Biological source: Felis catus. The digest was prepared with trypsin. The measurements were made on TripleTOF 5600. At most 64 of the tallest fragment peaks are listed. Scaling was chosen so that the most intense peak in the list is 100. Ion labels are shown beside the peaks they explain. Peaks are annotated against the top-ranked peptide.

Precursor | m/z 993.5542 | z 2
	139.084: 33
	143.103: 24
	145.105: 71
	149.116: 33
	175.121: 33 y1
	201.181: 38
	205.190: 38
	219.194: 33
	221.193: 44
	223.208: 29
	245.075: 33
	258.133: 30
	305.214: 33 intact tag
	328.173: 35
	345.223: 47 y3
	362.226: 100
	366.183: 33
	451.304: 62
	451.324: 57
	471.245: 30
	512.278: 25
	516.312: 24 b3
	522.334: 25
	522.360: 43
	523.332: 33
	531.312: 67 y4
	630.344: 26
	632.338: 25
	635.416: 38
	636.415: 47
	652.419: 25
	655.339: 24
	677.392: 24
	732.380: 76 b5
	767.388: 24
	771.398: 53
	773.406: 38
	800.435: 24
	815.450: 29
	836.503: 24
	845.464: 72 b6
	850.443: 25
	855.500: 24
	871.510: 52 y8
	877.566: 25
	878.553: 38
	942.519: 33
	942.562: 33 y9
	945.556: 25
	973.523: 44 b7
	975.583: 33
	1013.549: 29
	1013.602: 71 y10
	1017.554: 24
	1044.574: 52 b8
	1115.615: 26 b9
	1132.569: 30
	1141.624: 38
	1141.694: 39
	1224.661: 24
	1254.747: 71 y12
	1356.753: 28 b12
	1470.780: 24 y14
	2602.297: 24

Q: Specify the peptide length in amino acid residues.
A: It has 17 residues.

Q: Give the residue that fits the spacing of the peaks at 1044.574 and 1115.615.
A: Taking the difference yields 71.041, in agreement with alanine (A), residue mass 71.037.

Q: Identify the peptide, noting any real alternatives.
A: [iTRAQ8plex]-GPGSELQAAGALVWAVR (prob. 99%)

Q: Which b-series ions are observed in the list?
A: b3, b5, b6, b7, b8, b9 and b12.

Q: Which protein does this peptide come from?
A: Signal-induced proliferation-associated 1 (SIPA1, A0ABI8AME4), residues 540 to 556.